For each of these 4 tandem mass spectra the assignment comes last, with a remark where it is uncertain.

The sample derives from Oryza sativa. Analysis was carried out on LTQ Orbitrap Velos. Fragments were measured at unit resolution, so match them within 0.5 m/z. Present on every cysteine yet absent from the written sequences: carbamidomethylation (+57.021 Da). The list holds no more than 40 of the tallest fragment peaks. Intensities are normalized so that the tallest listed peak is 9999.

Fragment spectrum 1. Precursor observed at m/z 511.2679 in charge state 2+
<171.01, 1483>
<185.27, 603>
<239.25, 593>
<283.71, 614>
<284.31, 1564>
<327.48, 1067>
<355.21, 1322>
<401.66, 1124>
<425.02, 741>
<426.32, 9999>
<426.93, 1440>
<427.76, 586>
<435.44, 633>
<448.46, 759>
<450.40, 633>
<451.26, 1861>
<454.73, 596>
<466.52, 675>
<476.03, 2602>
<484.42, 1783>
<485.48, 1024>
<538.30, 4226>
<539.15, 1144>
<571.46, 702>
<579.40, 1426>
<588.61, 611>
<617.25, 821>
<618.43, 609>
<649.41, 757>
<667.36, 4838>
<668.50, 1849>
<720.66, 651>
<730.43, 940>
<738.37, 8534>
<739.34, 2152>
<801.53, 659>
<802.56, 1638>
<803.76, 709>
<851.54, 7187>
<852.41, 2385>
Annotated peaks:
538.30	y4
667.36	y5
738.37	y6
851.54	y7
426.32	y7^2
284.31	b2
355.21	b3
484.42	b4
649.41	y5-H2O
327.48	a3
539.15	y4+i
668.50	y5+i
739.34	y6+i
852.41	y7+i
First choice: K[Acetyl]IAETFRD [favoured]; else [Acetyl]-KIAETFRD [outside chance]

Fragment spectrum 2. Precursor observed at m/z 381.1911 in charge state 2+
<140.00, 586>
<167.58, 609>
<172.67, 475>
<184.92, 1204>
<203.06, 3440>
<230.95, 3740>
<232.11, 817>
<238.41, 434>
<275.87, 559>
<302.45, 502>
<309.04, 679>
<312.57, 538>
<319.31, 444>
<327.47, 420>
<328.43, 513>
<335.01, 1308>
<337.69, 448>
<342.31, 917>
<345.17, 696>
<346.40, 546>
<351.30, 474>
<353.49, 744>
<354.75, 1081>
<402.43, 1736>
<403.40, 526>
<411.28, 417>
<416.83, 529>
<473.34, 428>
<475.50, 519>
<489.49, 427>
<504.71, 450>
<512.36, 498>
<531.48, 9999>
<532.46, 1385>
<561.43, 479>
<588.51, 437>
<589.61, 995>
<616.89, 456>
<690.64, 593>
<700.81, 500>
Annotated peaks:
345.17	y3
402.43	y4
531.48	y5
588.51	y6
403.40	y4+i
532.46	y5+i
First choice: [Acetyl]-EGEGIGR at M+2 [secure]
PTMs: acetylation on the N-terminus
Backbone bonds with an ion: 4 of 6

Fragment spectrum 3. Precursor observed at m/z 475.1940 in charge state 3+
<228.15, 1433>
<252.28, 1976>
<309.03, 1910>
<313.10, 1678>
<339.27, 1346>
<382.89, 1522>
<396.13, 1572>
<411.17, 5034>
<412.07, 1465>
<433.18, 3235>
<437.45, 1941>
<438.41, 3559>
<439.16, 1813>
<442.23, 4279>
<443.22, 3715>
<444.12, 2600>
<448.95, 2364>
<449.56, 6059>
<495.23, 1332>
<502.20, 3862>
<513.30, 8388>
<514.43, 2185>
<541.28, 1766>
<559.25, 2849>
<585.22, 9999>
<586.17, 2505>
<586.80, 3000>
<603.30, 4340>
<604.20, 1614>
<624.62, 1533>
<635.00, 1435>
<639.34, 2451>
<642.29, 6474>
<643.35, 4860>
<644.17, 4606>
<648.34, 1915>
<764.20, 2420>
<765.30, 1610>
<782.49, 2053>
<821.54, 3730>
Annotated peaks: -
First choice: unidentified

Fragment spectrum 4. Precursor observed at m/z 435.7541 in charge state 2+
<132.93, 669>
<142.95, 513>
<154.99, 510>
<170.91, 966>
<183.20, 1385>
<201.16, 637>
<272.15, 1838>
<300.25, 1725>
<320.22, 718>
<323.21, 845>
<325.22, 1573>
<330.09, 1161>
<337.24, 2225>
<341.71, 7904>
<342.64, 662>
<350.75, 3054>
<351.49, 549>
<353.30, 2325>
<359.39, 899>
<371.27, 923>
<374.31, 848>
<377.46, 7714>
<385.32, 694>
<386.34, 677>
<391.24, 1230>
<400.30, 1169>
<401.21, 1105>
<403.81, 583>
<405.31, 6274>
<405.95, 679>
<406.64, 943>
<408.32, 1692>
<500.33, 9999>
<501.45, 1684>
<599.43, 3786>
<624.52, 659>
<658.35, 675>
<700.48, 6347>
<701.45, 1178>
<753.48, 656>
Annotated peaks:
272.15	y2
385.32	y3
500.33	y4
700.48	y6
350.75	y6^2
371.27	b3
599.43	b5
300.25	b5^2
353.30	b3-H2O
501.45	y4+i
701.45	y6+i
First choice: K[Acetyl]ISDLPR [favoured]; else [Acetyl]-KISDLPR [outside chance]